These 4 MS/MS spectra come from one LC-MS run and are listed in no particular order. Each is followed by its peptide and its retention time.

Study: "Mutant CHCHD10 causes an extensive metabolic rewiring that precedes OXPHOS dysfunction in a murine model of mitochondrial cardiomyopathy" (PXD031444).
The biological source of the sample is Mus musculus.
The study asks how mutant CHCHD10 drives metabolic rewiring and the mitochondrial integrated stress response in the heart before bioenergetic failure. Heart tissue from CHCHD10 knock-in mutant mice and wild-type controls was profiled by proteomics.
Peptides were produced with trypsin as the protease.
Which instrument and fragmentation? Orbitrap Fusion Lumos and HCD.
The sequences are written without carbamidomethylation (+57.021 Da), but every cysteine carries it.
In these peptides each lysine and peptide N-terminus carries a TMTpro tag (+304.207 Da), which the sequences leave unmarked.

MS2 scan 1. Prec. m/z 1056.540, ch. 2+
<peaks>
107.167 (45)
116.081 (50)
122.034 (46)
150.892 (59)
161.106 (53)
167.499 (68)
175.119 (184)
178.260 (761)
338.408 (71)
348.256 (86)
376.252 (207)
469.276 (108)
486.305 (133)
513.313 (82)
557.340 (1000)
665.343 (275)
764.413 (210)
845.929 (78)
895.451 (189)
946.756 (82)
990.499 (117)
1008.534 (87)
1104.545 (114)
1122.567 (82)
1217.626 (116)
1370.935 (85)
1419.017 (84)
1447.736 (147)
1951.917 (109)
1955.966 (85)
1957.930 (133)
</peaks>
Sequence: ASSDVMLNGFGGDAPTLR, probability 99%
Annotated peaks: 175.12 y1; 348.26 a1; 376.25 b1; 469.28 y4-NH3; 486.31 y4; 557.34 y5; 665.34 b4; 764.41 b5; 895.45 b6; 990.50 y10; 1008.53 b7; 1104.55 y11; 1217.63 y12; 1447.74 y14
RT: 69.5 min

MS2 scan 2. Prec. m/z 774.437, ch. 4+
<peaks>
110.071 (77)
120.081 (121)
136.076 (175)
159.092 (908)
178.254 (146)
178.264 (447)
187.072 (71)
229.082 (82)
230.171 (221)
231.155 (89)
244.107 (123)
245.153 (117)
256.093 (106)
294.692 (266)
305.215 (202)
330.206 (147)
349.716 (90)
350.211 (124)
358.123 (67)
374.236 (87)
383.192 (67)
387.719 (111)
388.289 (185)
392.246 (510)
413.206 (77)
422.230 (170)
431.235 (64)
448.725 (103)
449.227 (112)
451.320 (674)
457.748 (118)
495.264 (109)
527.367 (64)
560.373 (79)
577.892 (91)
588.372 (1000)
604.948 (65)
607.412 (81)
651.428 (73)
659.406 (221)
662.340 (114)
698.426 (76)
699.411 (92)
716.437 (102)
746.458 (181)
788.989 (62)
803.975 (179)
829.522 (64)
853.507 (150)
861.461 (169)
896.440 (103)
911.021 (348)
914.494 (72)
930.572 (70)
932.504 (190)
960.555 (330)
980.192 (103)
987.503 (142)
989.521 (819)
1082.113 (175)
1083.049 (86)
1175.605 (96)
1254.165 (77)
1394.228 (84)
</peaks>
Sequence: SPVADSAGWVDVDKETLQHK, probability 90%
Annotated peaks: 110.07 immonium H; 159.09 immonium W; 187.07 internal AD; 244.11 internal GW; 294.69 y2 2+; 305.22 intact tag; 350.21 y3-NH3 2+; 383.19 internal PVAD; 392.25 b1; 451.32 y1; 560.37 a3; 588.37 b3; 659.41 b4; 698.43 y3-H2O; 699.41 y3-NH3; 716.44 y3; 746.46 y7 2+; 803.98 y8 2+; 829.52 y4; 853.51 y9 2+; 861.46 b6; 911.02 y10 2+; 914.49 b7-H2O; 930.57 y5; 932.50 b7; 960.56 y11 2+; 989.52 b8; 1082.11 y13 2+; 1175.61 b9; 1254.17 b18 2+
RT: 63.9 min

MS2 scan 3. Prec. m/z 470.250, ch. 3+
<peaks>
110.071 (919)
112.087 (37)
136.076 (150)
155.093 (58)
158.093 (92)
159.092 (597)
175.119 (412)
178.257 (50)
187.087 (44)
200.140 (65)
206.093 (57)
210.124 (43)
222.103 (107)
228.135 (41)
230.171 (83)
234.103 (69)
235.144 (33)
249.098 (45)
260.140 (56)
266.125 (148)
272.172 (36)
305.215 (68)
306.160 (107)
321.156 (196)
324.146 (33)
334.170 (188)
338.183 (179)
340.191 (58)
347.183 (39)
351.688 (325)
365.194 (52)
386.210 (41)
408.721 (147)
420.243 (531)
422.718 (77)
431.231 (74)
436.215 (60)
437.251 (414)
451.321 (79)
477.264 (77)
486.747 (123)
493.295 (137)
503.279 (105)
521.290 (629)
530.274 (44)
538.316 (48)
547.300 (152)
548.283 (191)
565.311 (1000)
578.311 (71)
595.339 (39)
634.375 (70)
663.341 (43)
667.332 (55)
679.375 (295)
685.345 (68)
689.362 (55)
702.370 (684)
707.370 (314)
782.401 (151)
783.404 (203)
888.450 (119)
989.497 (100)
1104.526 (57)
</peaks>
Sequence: DTWHQVYR, probability 99%
Annotated peaks: 110.07 immonium H; 112.09 immonium R-NH3; 136.08 immonium Y; 158.09 y1-NH3; 159.09 immonium W; 175.12 y1; 200.14 internal QV-CO; 228.14 internal QV; 266.13 internal HQ; 305.22 intact tag; 321.16 y2-NH3; 324.15 internal WH; 338.18 y2; 351.69 y5 2+; 365.19 internal HQV; 420.24 b1; 422.72 b4 2+; 436.22 y6-NH3 2+; 437.25 y3; 486.75 b5 2+; 493.30 a2; 503.28 b2-H2O; 521.29 b2; 547.30 y4-H2O; 548.28 y4-NH3; 565.31 y4; 679.38 a3; 685.35 y5-NH3; 689.36 b3-H2O; 702.37 y5; 707.37 b3; 888.45 y6; 989.50 y7
RT: 26.5 min

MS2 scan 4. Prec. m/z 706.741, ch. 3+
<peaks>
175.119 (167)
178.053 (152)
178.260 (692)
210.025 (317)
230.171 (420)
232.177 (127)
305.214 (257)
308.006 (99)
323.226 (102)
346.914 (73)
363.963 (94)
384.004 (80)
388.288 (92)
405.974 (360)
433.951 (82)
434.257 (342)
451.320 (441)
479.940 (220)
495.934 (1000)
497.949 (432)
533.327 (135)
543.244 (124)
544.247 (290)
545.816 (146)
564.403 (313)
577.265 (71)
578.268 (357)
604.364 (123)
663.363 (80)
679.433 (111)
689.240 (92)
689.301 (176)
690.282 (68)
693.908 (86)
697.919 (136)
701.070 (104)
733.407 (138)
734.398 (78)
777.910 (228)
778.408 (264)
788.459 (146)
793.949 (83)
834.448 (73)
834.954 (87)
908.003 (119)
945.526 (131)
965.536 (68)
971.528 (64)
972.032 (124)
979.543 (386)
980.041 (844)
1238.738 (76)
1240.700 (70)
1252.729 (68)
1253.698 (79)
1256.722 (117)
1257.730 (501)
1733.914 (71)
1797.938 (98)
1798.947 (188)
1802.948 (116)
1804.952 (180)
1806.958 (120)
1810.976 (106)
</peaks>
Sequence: EVAENCKDIK, probability 99%
Annotated peaks: 305.21 intact tag; 434.26 b1; 451.32 y1; 533.33 b2; 564.40 y2; 604.36 b3; 679.43 y3; 701.07 precursor-NH3 3+; 733.41 b4; 777.91 b8 2+; 778.41 b8 2+ iso1; 834.45 b9 2+; 834.95 b9 2+ iso1
RT: 33.8 min